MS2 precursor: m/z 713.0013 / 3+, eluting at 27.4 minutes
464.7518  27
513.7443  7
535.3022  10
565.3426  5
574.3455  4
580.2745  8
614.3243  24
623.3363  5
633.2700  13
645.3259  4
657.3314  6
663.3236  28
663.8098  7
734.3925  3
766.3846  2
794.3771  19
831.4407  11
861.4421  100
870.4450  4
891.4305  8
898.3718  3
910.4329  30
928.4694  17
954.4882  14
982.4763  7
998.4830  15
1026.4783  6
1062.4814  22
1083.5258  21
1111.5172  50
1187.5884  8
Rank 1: MSVPGRPAGEEPPAQPPS(ph)PR
Est. probability: 90%
Modified residues: phosphorylation on S18
Molecular formula: C88H142N27O31PS
Monoisotopic mass: 2135.9823 Da
Mass error: -0.1 ppm
Share of listed intensity explained: 61%
Bond coverage: 4 of 19
Species: Homo sapiens
Neutral mass: 2135.982 Da
Assigned peaks:
464.7518: y9-H3PO4++
513.7443: y9++
535.3022: y5-H3PO4
633.2700: y5
734.3925: y7-H3PO4
831.4407: y8-H3PO4
861.4421: y17-H3PO4++
910.4329: y17++
954.4882: y19-H3PO4++
982.4763: b10
1026.4783: y9
1083.5258: a11
1111.5172: b11

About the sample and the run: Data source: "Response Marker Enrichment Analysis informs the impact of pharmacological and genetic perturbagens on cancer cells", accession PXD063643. Sample origin: Homo sapiens. Conditions of this sample: strain: P31/FUJ; material: acute myeloid leukaemia cell line cells; health: acute myeloid leukaemia; treatment: cytarabine; dose: 2 µM; time: 24 h; extract: phosphopeptide enrichment (TiO2). Cleaved with trypsin. Instrument of acquisition: Q Exactive.